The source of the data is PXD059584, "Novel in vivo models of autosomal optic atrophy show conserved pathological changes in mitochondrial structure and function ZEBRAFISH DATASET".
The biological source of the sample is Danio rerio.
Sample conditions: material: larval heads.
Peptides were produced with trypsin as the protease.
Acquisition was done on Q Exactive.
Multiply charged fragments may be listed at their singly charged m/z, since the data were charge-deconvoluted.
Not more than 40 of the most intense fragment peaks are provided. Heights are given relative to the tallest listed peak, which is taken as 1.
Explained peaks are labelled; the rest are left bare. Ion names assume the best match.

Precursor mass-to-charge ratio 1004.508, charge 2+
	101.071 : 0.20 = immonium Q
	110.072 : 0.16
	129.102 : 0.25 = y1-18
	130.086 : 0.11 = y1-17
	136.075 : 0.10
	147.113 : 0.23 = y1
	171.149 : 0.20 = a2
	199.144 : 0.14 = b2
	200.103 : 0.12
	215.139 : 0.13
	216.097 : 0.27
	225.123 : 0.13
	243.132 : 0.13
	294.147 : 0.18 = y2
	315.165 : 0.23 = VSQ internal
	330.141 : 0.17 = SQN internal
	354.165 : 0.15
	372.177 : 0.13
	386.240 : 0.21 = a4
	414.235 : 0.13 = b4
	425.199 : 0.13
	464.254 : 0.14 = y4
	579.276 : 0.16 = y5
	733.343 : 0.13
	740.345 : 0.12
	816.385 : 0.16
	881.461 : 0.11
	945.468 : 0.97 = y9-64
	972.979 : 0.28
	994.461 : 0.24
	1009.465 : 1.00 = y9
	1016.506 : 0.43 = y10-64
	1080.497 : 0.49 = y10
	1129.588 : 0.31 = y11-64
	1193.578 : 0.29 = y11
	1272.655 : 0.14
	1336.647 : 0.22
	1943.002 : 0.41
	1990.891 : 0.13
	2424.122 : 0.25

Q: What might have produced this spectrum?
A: VVSQNSSLLAPM(ox)SVDAVM(ox)K
Conf.: secure
Not ruled out: none found

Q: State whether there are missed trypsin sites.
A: No site was missed.

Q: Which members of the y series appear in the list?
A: y1, y2, y4, y5, y9, y10 and y11.

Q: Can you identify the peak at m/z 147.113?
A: That peak, m/z 147.113, is y1: the last residue (K), charge 1+.

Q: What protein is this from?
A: T-complex protein 1 subunit delta (cct4, Q6PH46), residues 169 to 187.